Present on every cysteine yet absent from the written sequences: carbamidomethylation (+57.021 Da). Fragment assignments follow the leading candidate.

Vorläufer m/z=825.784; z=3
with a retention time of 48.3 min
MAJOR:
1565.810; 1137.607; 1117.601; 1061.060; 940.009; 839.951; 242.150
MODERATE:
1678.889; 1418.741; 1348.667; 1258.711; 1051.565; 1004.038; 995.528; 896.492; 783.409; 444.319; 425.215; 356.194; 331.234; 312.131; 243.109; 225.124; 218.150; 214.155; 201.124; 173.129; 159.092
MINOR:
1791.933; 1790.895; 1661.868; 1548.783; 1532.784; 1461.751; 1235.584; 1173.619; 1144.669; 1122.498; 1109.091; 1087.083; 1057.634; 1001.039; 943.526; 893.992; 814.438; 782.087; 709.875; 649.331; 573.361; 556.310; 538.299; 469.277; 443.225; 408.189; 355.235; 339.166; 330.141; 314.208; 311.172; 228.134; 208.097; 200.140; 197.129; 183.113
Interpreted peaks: 218.150 y2 | 331.234 y3 | 444.319 y4 | 573.361 y5 | 1057.634 y9 | 1144.669 y10 | 1258.711 y11 | 1418.741 y12 | 709.875 y12++ | 1565.810 y13 | 783.409 y13++ | 1678.889 y14 | 839.951 y14++ | 896.492 y15++ | 940.009 y16++ | 1004.038 y17++ | 1061.060 y18++ | 1117.601 y19++ | 242.150 b2 | 355.235 b3 | 469.277 b4 | 200.140 y2-H2O | 201.124 y2-NH3 | 314.208 y3-NH3 | 1548.783 y13-NH3 | 1661.868 y14-NH3 | 995.528 y17-NH3++ | 1109.091 y19-NH3++ | 225.124 b2-NH3 | 214.155 a2 | 228.134 int. IN | 243.109 int. NQ | 312.131 int. NQS-H2O | 330.141 int. NQS | 356.194 int. QIN | 443.225 int. INQS
Potential peptides: {"LQINQSIIFCNSTQRVELLAK": "99%"}
Molecular formula: C108H183N31O33S
Theoretical neutral mass: 2474.3315 Da
Share of listed intensity explained: 72%
From protein: ATP-dependent RNA helicase me31b (me31B, P23128)
Protein positions: 293-313
Species: Drosophila melanogaster
Precursor neutral mass: 2474.330 Da
Stretches of unproven order: L1-Q2, T13-V16, A20-K21

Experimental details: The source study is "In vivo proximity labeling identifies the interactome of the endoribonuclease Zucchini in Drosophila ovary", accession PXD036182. The origin of the sample is Drosophila melanogaster. Recorded for this sample: material: ovary; genotype: transgenic Zucchini-TurboID; treatment: bait: Zucchini-TurboID; extract: streptavidin-enriched biotinylated peptides. Protease: trypsin. MS/MS on Orbitrap Eclipse, fragmentation by HCD.